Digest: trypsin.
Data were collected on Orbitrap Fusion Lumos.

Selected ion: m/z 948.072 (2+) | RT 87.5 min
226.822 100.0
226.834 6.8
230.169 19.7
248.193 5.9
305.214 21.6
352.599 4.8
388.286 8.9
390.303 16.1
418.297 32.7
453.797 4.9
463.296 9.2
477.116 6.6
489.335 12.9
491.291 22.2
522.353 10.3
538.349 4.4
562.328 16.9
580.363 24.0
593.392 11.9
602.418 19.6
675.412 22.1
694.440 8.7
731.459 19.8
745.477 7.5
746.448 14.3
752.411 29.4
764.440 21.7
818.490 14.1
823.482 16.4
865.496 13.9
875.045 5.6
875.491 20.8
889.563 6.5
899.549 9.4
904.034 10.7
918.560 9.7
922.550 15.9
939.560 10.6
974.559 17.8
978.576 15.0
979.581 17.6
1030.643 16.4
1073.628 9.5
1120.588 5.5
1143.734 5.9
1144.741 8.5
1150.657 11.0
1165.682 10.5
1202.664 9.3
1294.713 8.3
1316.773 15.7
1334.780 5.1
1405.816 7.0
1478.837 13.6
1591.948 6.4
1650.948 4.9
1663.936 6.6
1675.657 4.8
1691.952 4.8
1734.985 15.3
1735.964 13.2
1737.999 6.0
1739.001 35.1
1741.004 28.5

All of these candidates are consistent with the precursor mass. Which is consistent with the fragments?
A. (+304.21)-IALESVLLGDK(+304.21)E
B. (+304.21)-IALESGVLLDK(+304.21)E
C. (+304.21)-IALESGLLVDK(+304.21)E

Result: A, (+304.21)-IALESVLLGDK(+304.21)E. In terms of matched b and y ions, the counts are 11 for A, 6 for B and 6 for C.

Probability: 99%
Ions assigned: 580.363 [y2]; 752.411 [y4]; 865.496 [y5]; 978.576 [y6]; 418.297 [b1]; 489.335 [b2]; 602.418 [b3]; 731.459 [b4]; 818.490 [b5]; 1030.643 [b7]; 1143.734 [b8]; 899.549 [b6-H2O]; 390.303 [a1]; 939.560 [parent-NH3++]; 305.214 [cleaved tag]; 979.581 [y6 13C]